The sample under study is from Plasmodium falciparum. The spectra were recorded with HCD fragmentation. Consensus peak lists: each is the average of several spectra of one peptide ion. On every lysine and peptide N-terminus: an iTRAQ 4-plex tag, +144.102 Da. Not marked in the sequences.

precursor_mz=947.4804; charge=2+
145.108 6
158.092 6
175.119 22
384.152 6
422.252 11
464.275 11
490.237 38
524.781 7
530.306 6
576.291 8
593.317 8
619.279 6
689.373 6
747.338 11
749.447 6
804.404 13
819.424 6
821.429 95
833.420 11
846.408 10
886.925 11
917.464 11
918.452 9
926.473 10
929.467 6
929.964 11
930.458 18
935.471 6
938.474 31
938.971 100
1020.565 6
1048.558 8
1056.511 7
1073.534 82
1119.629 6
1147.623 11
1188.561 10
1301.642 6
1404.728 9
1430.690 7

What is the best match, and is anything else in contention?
{"YRELDNLVQEGNGSR": 0.99}

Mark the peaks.
p-NH3^2 (938.971); b5 (821.429); y10 (1073.534); y5 (490.237); p-H2O^2 (938.474); y1 (175.119); b5-NH3 (804.404); b2 (464.275); y7 (747.338); b8 (1147.623); b6-H2O (917.464); y8 (846.408); y11 (1188.561); b6-NH3 (918.452); b10 (1404.728); b7 (1048.558); b3-NH3 (576.291); b3 (593.317); y10-NH3 (1056.511); y13 (1430.690); b7^2 (524.781); y6 (619.279); b4-NH3 (689.373); y1-NH3 (158.092); a7 (1020.565); b6 (935.471); a8 (1119.629); cleaved tag (145.108); y12 (1301.642)